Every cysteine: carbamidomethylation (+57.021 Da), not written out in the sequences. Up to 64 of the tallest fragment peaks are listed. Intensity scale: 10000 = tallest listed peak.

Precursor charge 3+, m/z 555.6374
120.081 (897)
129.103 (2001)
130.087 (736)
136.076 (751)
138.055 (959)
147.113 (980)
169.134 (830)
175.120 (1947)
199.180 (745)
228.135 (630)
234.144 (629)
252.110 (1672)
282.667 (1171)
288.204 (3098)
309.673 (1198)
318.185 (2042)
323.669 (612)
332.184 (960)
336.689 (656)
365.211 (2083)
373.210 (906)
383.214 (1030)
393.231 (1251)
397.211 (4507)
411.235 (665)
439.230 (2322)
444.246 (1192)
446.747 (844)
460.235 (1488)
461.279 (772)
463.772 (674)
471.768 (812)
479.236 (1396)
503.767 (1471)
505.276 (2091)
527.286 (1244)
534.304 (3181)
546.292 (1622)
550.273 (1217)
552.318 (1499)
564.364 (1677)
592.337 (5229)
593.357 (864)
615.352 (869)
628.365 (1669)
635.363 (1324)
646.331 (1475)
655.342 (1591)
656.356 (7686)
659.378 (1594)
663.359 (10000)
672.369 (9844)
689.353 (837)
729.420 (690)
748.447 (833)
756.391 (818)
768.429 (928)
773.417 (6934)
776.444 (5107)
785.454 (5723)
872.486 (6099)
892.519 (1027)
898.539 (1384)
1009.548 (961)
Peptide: RM[Oxidation]GVPVHVNIEEIR [99%]
Modifications: oxidation on M2
Formula: C71H121N23O21S
Calculated monoisotopic mass: 1663.8828 Da
Mass error: +4.5 ppm
Explained intensity: 37%
Backbone bonds with an ion: 8 of 13
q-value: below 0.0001
Peaks accounted for:
  175.120 y1
  288.204 y2
  546.292 y4
  659.378 y5
  773.417 y6
  872.486 y7
  1009.548 y8
  505.276 y8(2+)
  460.235 b4
  656.356 b6
  397.211 b7(2+)
  446.747 b8(2+)
  503.767 b9(2+)
  689.353 b12(2+)
  756.391 y6-NH3
  729.420 b7-CH4SO
  628.365 a6
  534.304 precursor-CH4SO(3+)

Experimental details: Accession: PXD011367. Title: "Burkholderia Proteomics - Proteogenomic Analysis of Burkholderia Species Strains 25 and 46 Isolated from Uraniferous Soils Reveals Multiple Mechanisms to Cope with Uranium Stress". The sample derives from Burkholderia sp. H5.7(2011). Recorded for this sample: strain: SRS-46; genome: SAMN08567954; material: cells; treatment: untreated (no uranium); dose: 0 µM uranium; time: 1 day; medium: 4 M medium with 0.04% yeast extract. Peptides were produced with trypsin as the protease. Spectra were acquired on Q Exactive.